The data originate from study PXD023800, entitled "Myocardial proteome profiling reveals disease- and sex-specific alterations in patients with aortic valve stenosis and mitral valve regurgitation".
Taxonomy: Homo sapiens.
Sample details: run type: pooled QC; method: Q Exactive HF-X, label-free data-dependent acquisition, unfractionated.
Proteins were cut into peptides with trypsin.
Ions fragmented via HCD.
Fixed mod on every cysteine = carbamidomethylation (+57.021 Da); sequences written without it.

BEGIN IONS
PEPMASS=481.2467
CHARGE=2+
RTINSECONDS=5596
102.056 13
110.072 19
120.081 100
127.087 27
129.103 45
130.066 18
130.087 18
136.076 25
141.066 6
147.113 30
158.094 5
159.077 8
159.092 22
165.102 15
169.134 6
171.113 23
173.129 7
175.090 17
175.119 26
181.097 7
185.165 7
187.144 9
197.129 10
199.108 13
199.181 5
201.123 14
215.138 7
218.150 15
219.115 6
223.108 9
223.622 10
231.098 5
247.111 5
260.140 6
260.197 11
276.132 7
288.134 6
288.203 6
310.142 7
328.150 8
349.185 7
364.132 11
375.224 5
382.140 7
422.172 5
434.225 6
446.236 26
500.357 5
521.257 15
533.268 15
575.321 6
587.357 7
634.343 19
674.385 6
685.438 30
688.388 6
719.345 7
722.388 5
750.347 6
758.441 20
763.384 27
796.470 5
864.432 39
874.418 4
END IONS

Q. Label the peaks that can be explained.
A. E immonium = 102.06, y1-H2O = 129.10, y1-NH3 = 130.09, y1 = 147.11, a2 = 171.11, b2-H2O = 181.10, b2 = 199.11, y2-NH3 = 201.12, y2 = 218.15, b3-H2O = 310.14, b3 = 328.15, y4 = 434.23, y5 = 521.26, y6 = 634.34, y7 = 763.38, y8 = 864.43

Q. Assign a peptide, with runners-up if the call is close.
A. {"PTELSSEAK": 0.99}

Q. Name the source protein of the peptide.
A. MICOS complex subunit MIC27 (APOOL, Q6UXV4), residues 224 to 232.

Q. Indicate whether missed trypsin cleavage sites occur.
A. It has none.